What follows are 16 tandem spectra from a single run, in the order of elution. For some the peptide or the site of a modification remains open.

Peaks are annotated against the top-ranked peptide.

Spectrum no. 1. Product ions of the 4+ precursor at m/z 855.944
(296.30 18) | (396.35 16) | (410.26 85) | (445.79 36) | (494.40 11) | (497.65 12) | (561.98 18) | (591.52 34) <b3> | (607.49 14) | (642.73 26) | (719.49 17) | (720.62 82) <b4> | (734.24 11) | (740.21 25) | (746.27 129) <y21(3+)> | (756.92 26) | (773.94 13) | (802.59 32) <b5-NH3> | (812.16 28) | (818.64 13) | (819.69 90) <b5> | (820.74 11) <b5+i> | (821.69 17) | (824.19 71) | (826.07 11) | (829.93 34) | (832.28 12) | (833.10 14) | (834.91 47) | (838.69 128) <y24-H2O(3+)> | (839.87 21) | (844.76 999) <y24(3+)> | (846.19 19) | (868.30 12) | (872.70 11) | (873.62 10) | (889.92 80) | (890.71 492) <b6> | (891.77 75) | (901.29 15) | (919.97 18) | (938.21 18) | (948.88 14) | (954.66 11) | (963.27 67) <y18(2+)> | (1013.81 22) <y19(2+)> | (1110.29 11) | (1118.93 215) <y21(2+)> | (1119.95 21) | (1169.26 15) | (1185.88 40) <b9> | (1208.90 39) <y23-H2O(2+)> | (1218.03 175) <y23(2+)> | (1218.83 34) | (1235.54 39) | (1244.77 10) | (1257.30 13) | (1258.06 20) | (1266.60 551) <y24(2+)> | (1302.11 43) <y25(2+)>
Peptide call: (+304.21)-GTQEVAPPTPLTPTSHTANTSPRPVSGMER
Confidence: 90%
Lower-ranked matches: n/a
Modifications: a TMTpro tag on the N-terminus; Monoisotopic mass: 3419.7428 Da; Bond coverage: 8 of 29; Order not fixed by the main ion series: G1-Q3, P8-T9, P10-L11, P13-R30

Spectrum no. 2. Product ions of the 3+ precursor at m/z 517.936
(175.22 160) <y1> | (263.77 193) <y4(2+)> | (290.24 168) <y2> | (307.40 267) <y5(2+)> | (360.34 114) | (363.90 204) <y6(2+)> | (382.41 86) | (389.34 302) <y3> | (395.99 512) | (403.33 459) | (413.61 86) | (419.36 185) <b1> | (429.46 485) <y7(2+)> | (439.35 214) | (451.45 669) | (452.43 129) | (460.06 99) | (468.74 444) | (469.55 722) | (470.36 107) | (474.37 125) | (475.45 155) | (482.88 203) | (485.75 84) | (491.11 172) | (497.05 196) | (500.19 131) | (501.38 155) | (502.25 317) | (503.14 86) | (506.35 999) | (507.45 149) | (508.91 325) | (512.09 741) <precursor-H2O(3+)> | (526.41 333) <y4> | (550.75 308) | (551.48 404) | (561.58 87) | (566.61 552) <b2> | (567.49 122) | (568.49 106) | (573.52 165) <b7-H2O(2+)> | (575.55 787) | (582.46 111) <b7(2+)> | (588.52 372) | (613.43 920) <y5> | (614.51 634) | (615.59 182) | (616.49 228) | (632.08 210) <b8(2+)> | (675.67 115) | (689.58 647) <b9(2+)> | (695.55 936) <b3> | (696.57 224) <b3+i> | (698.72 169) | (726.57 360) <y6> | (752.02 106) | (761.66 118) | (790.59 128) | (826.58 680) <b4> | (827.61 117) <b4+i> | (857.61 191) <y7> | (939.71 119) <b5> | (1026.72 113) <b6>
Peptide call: (+304.21)-NFEMLSHVDR
Confidence: 99%
Lower-ranked matches: n/a
Modifications: a TMTpro tag on the N-terminus; Monoisotopic mass: 1550.7836 Da; Bond coverage: 9 of 9; Order not fixed by the main ion series: none

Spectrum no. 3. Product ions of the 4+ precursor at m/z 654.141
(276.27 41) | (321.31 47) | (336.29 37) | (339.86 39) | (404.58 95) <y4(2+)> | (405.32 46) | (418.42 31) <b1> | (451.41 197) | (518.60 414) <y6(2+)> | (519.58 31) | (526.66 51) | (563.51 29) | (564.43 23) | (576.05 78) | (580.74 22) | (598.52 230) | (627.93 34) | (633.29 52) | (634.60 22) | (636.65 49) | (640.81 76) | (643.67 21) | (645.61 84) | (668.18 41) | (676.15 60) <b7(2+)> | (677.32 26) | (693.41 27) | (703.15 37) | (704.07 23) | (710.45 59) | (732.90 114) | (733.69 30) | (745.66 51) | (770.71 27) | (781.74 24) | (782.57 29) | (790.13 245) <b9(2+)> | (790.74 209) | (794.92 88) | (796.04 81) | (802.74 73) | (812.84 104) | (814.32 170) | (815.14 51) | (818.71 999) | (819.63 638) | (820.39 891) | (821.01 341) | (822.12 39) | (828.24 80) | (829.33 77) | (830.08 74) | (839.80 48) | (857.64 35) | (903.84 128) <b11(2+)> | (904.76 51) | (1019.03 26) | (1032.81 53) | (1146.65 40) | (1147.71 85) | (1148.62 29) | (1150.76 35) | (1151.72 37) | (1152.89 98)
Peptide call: (+304.21)-LSNK(+304.21)VEAIDVEEAK(+304.21)R
Confidence: 99%
Lower-ranked matches: n/a
Modifications: a TMTpro tag on the N-terminus, a TMTpro tag on K4 and a TMTpro tag on K14; Monoisotopic mass: 2612.5319 Da; Bond coverage: 4 of 14; Order not fixed by the main ion series: S2-A7, I8-D9, V10-E11, E12-R15

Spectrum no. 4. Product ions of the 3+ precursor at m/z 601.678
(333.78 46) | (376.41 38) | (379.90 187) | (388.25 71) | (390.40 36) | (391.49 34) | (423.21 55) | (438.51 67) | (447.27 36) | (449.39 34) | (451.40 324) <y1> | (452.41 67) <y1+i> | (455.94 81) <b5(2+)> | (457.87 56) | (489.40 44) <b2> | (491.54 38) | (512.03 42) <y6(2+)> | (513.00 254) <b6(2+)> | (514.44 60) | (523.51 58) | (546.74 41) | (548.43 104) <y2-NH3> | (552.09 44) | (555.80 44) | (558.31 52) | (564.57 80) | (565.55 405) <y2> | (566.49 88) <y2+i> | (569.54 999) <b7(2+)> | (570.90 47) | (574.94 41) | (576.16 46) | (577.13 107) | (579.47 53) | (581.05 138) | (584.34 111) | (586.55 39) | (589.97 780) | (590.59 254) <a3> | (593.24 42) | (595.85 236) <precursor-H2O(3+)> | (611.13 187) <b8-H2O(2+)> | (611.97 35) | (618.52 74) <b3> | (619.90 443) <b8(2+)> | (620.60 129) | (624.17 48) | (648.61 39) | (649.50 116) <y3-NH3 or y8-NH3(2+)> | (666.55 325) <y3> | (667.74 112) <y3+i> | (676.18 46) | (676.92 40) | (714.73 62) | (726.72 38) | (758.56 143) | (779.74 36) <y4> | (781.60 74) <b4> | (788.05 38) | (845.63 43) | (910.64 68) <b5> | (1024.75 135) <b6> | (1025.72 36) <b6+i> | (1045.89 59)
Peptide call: (+304.21)-LAEYENLTNK(+304.21)
Confidence: 99%
Lower-ranked matches: n/a
Modifications: a TMTpro tag on the N-terminus and a TMTpro tag on K10; Monoisotopic mass: 1802.0071 Da; Bond coverage: 8 of 9; Order not fixed by the main ion series: L1-A2

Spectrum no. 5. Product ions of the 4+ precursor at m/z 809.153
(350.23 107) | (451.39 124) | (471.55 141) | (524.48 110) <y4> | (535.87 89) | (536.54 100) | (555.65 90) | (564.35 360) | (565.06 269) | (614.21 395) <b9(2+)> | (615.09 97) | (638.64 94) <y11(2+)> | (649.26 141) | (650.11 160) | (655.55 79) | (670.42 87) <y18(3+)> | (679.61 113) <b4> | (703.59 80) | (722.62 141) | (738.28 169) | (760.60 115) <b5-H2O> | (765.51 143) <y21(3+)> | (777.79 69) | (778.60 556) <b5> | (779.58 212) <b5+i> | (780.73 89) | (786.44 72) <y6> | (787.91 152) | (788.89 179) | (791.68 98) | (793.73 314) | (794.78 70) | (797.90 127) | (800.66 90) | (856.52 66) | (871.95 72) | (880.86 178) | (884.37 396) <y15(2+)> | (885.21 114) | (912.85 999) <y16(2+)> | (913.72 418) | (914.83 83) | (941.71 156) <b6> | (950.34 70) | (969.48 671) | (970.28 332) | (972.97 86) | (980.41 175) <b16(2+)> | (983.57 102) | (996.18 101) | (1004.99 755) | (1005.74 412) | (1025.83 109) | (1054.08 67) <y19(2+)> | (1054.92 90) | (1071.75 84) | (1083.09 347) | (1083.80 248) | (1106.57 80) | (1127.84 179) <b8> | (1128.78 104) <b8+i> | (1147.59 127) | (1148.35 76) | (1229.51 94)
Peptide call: (+304.21)-TTDGVYEGVAIGGDRYPGSTFM(+15.99)DHVLR
Confidence: 90%
Lower-ranked matches: n/a
Modifications: a TMTpro tag on the N-terminus and oxidation on M22; Monoisotopic mass: 3232.5784 Da; Bond coverage: 10 of 26; Order not fixed by the main ion series: T1-G4, E7-G8, A10-I11, G13-Y16, P17-F21, M22-D23, H24-R27

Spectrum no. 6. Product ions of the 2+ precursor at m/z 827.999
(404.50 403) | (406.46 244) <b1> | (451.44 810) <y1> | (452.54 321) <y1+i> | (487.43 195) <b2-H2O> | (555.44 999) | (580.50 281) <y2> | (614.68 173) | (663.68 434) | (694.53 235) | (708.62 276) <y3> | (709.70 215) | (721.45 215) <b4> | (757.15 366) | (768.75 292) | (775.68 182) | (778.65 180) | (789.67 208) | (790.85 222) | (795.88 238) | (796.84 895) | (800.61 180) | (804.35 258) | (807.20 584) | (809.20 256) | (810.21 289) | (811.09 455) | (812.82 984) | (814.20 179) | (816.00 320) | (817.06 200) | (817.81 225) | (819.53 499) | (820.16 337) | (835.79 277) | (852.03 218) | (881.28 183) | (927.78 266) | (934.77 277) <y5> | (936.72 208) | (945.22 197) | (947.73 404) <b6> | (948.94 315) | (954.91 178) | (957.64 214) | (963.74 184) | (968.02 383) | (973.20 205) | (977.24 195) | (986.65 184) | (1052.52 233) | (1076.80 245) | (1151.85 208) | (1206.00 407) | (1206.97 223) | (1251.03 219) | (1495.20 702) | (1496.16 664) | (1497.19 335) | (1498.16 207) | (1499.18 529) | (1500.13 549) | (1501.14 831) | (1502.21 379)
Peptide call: (+304.21)-TVSELLQEK(+304.21)
Confidence: 90%
Lower-ranked matches: n/a
Modifications: a TMTpro tag on the N-terminus and a TMTpro tag on K9; Monoisotopic mass: 1653.9798 Da; Bond coverage: 5 of 8; Order not fixed by the main ion series: V2-E4

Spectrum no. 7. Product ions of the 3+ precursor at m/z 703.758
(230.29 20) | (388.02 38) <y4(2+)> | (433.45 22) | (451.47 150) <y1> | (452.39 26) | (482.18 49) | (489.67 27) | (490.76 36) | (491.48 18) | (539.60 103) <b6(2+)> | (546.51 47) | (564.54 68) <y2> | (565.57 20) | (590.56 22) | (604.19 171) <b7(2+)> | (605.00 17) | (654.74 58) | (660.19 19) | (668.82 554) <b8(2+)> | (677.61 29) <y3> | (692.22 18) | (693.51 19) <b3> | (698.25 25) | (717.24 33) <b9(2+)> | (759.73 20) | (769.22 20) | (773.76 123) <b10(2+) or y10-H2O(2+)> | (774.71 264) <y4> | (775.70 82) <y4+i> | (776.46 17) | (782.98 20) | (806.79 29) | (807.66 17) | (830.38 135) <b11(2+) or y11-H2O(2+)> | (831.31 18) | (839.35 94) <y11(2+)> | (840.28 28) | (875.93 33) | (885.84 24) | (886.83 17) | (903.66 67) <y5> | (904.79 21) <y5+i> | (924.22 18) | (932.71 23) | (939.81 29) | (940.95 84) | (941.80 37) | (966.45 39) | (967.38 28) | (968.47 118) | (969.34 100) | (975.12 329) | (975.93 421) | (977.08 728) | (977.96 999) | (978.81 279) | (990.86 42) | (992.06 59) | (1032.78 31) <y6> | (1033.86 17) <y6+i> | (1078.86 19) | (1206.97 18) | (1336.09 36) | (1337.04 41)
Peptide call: (+304.21)-QIFLRDEEPLLK(+304.21)
Confidence: 99%
Lower-ranked matches: n/a
Modifications: a TMTpro tag on the N-terminus and a TMTpro tag on K12; Monoisotopic mass: 2108.2491 Da; Bond coverage: 8 of 11; Order not fixed by the main ion series: I2-F3, L4-D6

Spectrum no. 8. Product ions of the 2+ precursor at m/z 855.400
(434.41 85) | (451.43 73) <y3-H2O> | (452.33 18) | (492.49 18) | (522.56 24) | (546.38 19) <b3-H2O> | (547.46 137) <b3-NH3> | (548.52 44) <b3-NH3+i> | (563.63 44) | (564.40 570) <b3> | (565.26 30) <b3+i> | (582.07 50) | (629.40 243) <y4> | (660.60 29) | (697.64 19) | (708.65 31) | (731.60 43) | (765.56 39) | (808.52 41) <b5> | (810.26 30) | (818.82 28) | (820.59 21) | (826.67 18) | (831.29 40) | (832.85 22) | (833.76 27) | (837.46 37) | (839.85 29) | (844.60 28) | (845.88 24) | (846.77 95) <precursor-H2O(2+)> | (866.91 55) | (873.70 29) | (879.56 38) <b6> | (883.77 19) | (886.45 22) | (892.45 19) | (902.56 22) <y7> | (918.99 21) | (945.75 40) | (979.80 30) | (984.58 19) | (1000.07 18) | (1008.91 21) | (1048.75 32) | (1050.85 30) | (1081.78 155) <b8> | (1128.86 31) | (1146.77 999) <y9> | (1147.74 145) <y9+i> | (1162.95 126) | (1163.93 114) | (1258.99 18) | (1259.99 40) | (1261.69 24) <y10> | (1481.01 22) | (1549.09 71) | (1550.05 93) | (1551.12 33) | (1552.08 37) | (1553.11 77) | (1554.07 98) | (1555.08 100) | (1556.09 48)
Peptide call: (+304.21)-GSDPFASDC(+57.02)FFR
Confidence: 90%
Lower-ranked matches: n/a
Modifications: a TMTpro tag on the N-terminus and carbamidomethylation on C9; Monoisotopic mass: 1708.7840 Da; Bond coverage: 5 of 11; Order not fixed by the main ion series: G1-S2, P4-F5, S7-D8, C9-R12

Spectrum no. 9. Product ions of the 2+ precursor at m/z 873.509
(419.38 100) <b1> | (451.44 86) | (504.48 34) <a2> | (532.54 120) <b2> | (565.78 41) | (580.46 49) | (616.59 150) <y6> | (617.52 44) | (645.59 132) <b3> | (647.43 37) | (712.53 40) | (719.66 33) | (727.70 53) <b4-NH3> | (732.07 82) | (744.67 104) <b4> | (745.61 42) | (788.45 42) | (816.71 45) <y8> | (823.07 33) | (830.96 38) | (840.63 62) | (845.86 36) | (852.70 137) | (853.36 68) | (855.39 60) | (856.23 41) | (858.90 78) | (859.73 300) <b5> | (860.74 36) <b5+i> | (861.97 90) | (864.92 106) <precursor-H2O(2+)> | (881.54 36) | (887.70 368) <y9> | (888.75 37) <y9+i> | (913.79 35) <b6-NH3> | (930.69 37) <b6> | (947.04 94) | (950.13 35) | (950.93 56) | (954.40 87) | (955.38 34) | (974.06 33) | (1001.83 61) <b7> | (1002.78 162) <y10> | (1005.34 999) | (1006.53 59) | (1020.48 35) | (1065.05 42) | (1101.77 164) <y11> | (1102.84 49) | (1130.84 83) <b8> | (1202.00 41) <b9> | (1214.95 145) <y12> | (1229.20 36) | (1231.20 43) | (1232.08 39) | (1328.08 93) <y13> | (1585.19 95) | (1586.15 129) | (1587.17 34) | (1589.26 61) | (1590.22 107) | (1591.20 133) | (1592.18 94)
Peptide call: (+304.21)-NLLVDAAEAGLLSR
Confidence: 99%
Lower-ranked matches: n/a
Modifications: a TMTpro tag on the N-terminus; Monoisotopic mass: 1745.0008 Da; Bond coverage: 9 of 13; Order not fixed by the main ion series: G10-R14

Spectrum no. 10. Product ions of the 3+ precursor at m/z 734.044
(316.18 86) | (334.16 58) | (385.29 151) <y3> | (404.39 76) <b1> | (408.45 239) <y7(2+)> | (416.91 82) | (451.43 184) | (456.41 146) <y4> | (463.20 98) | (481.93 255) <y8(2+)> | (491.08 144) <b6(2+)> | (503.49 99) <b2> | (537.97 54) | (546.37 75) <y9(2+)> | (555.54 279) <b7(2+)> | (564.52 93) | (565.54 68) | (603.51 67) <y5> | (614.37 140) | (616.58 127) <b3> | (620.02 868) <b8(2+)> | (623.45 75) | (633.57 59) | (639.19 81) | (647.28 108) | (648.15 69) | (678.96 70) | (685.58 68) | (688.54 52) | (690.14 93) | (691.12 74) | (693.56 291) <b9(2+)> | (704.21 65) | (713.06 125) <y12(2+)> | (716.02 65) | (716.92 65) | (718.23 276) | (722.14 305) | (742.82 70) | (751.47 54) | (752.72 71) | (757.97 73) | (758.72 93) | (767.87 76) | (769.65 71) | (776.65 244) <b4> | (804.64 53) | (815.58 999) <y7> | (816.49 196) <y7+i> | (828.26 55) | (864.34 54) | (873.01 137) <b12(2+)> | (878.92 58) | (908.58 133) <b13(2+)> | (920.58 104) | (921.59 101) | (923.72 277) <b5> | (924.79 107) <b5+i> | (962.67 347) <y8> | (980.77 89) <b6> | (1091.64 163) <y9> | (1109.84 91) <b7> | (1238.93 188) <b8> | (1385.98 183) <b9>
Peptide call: (+304.21)-VVLC(+57.02)FGEEFPDM(+15.99)APLR
Confidence: 99%
Lower-ranked matches: n/a
Modifications: a TMTpro tag on the N-terminus, carbamidomethylation on C4 and oxidation on M12; Monoisotopic mass: 2199.1029 Da; Bond coverage: 12 of 15; Order not fixed by the main ion series: P10-D11, P14-R16

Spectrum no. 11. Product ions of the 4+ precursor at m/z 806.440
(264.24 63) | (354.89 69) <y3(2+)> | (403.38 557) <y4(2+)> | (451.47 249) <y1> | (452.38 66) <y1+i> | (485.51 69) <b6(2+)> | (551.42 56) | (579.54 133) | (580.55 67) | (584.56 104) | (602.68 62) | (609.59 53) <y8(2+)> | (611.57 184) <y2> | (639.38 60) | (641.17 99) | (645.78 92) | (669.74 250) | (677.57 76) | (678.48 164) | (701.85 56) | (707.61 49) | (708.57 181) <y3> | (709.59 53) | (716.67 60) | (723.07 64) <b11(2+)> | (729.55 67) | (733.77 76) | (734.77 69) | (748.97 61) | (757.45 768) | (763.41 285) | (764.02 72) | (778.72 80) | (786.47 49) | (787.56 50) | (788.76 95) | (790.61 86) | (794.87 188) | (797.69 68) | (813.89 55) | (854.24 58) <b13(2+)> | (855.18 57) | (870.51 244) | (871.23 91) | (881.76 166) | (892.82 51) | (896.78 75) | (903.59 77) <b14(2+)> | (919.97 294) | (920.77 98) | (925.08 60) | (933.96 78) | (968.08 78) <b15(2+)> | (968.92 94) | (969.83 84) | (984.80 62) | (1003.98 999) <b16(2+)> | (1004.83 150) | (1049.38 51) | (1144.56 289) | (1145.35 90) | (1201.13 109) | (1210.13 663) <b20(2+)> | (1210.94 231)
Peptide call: (+304.21)-LDGHELPPPIAFDVEAPTTLPPC(+57.02)K(+304.21)
Confidence: 90%
Lower-ranked matches: n/a
Modifications: a TMTpro tag on the N-terminus, carbamidomethylation on C23 and a TMTpro tag on K24; Monoisotopic mass: 3221.7292 Da; Bond coverage: 10 of 23; Order not fixed by the main ion series: L1-L6, P7-A11, F12-D13, P17-L20

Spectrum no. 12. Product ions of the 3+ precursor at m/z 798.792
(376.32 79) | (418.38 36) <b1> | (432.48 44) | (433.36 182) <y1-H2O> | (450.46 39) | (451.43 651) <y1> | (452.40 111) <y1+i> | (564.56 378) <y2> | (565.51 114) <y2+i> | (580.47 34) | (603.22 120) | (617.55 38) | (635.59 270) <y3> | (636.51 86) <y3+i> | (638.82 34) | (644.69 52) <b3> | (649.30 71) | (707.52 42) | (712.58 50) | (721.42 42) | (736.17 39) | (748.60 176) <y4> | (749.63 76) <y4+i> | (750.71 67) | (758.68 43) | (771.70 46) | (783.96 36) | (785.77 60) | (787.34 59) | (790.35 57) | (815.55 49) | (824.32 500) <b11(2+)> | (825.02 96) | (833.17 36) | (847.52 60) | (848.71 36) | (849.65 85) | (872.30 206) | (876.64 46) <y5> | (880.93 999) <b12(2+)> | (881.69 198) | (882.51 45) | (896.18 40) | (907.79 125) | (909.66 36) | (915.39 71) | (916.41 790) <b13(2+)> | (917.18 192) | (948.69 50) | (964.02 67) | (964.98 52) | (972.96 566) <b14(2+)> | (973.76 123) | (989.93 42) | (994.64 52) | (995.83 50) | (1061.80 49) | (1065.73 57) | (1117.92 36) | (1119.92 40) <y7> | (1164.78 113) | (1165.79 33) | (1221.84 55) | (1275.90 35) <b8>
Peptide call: (+304.21)-LLLDC(+57.02)QDIENQLAIK(+304.21)
Confidence: 99%
Lower-ranked matches: n/a
Modifications: a TMTpro tag on the N-terminus, carbamidomethylation on C5 and a TMTpro tag on K15; Monoisotopic mass: 2393.3485 Da; Bond coverage: 8 of 14; Order not fixed by the main ion series: D4-I8, E9-N10

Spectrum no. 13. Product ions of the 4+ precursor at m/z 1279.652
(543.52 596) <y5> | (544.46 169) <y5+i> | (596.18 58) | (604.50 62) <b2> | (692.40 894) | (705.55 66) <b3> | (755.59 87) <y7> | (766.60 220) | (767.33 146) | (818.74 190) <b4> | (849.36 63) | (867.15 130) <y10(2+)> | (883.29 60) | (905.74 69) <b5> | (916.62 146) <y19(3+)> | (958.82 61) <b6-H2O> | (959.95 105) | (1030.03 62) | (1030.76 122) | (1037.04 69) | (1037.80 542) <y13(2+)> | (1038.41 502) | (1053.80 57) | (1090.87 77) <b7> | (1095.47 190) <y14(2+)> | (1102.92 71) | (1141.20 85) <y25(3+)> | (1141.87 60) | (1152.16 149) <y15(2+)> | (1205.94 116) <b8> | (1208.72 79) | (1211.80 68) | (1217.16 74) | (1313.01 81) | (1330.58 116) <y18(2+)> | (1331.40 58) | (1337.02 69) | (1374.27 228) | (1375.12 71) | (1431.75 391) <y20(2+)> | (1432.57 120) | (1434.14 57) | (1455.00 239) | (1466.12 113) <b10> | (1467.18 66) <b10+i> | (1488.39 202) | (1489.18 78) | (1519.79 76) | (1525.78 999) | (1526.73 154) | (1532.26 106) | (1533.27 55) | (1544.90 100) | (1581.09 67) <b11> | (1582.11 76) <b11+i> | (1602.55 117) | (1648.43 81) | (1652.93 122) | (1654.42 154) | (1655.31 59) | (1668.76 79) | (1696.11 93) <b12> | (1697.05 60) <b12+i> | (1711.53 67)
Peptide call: (+304.21)-LWTLSANDMEDDSMDLIDSDELLDPEDLK(+304.21)K(+304.21)PDPASLR
Confidence: 99%
Lower-ranked matches: n/a
Modifications: a TMTpro tag on the N-terminus, a TMTpro tag on K29 and a TMTpro tag on K30; Monoisotopic mass: 5114.5773 Da; Bond coverage: 18 of 36; Order not fixed by the main ion series: L1-W2, A6-N7, M9-E10, S13-I17, D20-L22, P25-D27, L28-K30, P31-D32, P33-R37

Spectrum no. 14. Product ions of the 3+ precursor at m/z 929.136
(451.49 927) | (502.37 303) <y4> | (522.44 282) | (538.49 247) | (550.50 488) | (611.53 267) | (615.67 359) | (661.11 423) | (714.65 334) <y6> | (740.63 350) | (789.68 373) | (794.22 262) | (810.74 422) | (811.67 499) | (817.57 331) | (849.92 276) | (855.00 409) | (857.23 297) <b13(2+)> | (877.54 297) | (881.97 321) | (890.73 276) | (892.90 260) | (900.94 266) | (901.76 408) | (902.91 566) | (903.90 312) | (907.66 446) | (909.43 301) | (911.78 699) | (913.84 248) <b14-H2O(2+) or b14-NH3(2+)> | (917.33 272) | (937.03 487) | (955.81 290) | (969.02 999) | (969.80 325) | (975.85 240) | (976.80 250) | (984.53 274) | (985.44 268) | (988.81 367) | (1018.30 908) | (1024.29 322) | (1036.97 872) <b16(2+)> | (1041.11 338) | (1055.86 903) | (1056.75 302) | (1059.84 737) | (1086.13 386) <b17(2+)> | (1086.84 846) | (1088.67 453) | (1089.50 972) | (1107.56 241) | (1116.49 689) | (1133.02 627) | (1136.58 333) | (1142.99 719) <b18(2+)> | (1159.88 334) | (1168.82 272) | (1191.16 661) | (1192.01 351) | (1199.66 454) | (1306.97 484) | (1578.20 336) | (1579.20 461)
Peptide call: (+304.21)-QDPNYLATMAMDGMEVVILDVR
Confidence: 60%
Lower-ranked matches: n/a

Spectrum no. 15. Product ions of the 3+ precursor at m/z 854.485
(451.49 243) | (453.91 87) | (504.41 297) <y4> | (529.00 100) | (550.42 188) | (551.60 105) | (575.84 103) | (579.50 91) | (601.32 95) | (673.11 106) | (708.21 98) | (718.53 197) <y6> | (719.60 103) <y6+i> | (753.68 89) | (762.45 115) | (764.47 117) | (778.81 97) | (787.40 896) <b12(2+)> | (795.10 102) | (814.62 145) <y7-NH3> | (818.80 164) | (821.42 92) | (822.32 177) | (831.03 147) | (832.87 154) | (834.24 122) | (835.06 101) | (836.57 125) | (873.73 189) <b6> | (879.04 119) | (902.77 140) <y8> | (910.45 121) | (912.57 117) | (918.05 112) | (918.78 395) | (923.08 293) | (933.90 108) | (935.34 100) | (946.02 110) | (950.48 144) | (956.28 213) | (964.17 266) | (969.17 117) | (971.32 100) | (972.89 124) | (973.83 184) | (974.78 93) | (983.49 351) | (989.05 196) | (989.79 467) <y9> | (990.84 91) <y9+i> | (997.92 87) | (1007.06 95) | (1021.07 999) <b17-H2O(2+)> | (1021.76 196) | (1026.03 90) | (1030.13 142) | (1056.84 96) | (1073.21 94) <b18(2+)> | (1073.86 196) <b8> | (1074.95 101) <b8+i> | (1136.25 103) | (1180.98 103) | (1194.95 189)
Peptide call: (+304.21)-GEGLVLSLEEQLSALTLSELR
Confidence: 90%
Lower-ranked matches: n/a
Modifications: a TMTpro tag on the N-terminus; Monoisotopic mass: 2560.4284 Da; Bond coverage: 7 of 20; Order not fixed by the main ion series: G1-L6, S7-L8, E9-L12, A14-L15, T16-L17, E19-R21

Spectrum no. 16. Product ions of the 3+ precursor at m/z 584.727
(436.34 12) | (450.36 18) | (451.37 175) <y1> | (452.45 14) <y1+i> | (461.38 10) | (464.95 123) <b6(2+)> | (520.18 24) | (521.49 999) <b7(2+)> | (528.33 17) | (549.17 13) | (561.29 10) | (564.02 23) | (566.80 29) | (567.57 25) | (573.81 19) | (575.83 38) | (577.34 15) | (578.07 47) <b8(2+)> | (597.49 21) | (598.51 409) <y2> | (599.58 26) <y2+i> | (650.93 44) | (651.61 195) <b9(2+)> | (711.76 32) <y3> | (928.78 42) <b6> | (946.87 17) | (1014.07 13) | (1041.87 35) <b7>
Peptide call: (+304.21)-LLNILGLIFK(+304.21)
Confidence: 90%
Lower-ranked matches: n/a
Modifications: a TMTpro tag on the N-terminus and a TMTpro tag on K10; Monoisotopic mass: 1751.1570 Da; Bond coverage: 4 of 9; Order not fixed by the main ion series: L1-G6

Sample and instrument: Species of origin: Homo sapiens. Sample details: strain: Ramos; material: cells. Enzymatic digestion was performed using trypsin. Fragmentation used: CID. MS2 resolution: low (0.5 m/z tolerance).